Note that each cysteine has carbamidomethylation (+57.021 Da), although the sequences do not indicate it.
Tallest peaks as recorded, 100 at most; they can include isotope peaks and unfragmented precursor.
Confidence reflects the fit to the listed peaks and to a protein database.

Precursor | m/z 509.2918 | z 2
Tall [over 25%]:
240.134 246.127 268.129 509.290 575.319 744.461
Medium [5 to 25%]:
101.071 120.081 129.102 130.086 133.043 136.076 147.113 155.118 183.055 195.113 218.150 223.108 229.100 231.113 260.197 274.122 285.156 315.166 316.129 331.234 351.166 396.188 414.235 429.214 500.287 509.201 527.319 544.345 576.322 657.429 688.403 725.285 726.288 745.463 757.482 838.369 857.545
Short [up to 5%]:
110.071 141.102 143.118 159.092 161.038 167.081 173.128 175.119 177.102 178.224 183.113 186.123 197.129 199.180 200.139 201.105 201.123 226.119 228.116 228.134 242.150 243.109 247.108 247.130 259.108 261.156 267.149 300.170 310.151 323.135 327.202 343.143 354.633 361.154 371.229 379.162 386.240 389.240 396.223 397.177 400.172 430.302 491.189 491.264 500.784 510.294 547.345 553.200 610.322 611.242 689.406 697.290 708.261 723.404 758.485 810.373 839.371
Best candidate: CISINVLAK
Probability: 99%
Modifications: only the fixed ones
Formula: C44H80N12O13S
Precursor mass error: +0.2 ppm
Order not shown by the fragments: none
Peak assignments:
y1-H2O+	129.102
y1-NH3+	130.086
a1+	133.043
y1+	147.113
y2-H2O+	200.139
y2-NH3+	201.123
y2+	218.150
a2+	246.127
a2+ iso1	247.130
b2+	274.122
int(SIN)	315.166
int(INV)	327.202
y3+	331.234
b3-H2O+	343.143
b3+	361.154
int(SINV)	414.235
y4+	430.302
prec-H2O++	500.287
prec-H2O++ iso1	500.784
prec++	509.290
y5-NH3+	527.319
y5+	544.345
y6+	657.429
y7+	744.461
y7+ iso1	745.463
y8+	857.545

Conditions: The sample was sourced from Plasmodium berghei anka. Conditions of this sample: strain: ANKA; extract: anti-HA co-immunoprecipitation.